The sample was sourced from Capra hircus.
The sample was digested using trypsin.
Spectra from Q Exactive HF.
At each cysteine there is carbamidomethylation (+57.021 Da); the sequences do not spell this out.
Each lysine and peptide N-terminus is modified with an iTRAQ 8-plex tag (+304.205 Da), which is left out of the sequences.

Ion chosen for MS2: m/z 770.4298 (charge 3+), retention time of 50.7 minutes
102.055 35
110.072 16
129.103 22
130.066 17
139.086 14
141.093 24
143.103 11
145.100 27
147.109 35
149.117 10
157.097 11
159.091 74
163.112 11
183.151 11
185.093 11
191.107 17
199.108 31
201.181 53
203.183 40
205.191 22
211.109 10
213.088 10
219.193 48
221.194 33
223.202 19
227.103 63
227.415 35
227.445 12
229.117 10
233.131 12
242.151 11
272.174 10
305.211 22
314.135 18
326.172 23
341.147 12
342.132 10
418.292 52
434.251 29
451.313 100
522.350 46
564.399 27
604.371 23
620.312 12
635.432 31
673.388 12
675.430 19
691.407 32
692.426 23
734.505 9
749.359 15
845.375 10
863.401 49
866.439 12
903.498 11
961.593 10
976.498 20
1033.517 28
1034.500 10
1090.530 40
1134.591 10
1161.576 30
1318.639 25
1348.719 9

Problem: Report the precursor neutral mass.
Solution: The value is 2308.268 Da, the product of (m/z − 1.00728) and 3.

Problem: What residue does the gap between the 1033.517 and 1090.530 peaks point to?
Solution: Measured gap 57.013 versus residue mass 57.021: a match to glycine (G).

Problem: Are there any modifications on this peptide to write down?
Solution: No reportable modification.

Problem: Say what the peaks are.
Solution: y1 +K = 451.313, y2 +I = 564.399, b1 +E = 434.251, b3 +GE = 620.312, b4 +E = 749.359, b5 +N = 863.401, b6 +I = 976.498, b7 +G = 1033.517, b8 +G = 1090.530, b10 +VE = 1318.639, y3-NH3 = 675.430, Imm-E = 102.055, Imm-W = 159.091, tag ion = 305.211

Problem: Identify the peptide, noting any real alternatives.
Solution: EGEENIGGVEWLQIK (prob. 90%)

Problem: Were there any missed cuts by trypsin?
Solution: Missed sites: 0.

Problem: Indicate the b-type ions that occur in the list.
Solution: b1, b3, b4, b5, b6, b7, b8 and b10.

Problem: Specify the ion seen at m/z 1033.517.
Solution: m/z 1033.517 represents b7, namely the first 7 residues (EGEENIG), charge 1+.

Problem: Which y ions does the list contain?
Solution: y1 and y2.